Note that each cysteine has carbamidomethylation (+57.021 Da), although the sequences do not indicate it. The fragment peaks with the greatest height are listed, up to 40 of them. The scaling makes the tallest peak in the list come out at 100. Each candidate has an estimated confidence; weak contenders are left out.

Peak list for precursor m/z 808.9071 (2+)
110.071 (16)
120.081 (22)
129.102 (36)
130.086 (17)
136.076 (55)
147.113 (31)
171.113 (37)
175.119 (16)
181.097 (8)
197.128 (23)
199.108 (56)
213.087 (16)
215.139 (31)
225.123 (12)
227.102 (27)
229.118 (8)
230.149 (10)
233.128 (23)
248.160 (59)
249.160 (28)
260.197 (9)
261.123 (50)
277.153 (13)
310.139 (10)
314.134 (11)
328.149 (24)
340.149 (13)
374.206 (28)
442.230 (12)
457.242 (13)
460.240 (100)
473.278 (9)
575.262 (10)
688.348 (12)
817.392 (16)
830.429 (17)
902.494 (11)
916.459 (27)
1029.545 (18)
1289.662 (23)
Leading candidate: TPEPYIVELDPDTK (99%)
Formula: C73H113N15O26; Theoretical neutral mass: 1615.7981 Da; Precursor error: +0.9 ppm; Cleavages seen: 10 of 13; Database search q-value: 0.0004; Protein match: EKC/KEOPS complex subunit Tprkb (LOC118264500, A0A9R0EGM5); Residues: 2-15; Neutral mass: 1615.800 Da
Peak labels: y1-H2O at 129.102, y1-NH3 at 130.086, imm Y at 136.076, y1 at 147.113, a2 at 171.113, b2-H2O at 181.097, b2 at 199.108, int(DP) at 213.087, int(PE) at 227.102, int(VE) at 229.118, y2-H2O at 230.149, int(PY-CO) at 233.128, y2 at 248.160, int(YI-CO) at 249.160, int(PY) at 261.123, int(YI) at 277.153, b3-H2O at 310.139, int(PDT) at 314.134, b3 at 328.149, int(PYI) at 374.206, y4-H2O at 442.230, y4 at 460.240, int(PYIV) at 473.278, y5 at 575.262, y6 at 688.348, y7 at 817.392, y8 at 916.459, y9 at 1029.545, y11 at 1289.662

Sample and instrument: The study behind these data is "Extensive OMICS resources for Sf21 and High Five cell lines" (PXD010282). Organisms in this study: Spodoptera frugiperda and Trichoplusia ni. Experimental condition: strain: Sf21; material: cells; extract: tryptic peptides, high pH reversed-phase prefractionated; method: MaxQuant Andromeda peak list, HCD FTMS. Protease used: trypsin. Fragment peaks have been charge-reduced to 1+ wherever their charge could be determined.